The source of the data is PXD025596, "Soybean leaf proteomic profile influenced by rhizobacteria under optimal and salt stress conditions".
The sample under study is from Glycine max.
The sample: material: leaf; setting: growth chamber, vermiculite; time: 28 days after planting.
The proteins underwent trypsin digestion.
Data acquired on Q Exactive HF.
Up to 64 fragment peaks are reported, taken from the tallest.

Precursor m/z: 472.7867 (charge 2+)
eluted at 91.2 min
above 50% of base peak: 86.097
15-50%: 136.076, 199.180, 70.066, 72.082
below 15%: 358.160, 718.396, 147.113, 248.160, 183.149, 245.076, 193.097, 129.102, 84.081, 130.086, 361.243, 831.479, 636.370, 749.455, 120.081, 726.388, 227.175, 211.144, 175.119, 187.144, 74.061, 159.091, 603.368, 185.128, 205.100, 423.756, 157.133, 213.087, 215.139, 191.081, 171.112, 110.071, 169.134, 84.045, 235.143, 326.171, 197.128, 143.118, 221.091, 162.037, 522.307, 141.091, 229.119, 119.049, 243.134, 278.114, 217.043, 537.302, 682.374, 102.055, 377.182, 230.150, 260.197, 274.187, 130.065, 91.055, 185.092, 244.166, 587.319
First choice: LLDELLTK (confident)
Modified residues: none
Formula: C43H77N9O14
Precursor mass error: -0.2 ppm
Intensity explained: 57%
Bond coverage: 6 of 7
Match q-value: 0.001
Measured neutral mass: 943.559 Da
Stretches of unproven order: E4-L5
Fragment annotation: 74.061 (imm. T), 84.045 (imm. E-H2O), 84.081 (imm. K-NH3), 86.097 (imm. L/I), 102.055 (imm. E), 129.102 (y1-H2O), 130.086 (y1-NH3), 147.113 (y1), 187.144 (int LT-CO), 197.128 (int LT-H2O), 199.180 (a2), 215.139 (int LT), 227.175 (b2), 229.119 (int LD), 230.150 (y2-H2O), 243.134 (int EL), 245.076 (int DE), 248.160 (y2), 358.160 (int LDE), 361.243 (y3), 603.368 (y5), 718.396 (y6), 831.479 (y7)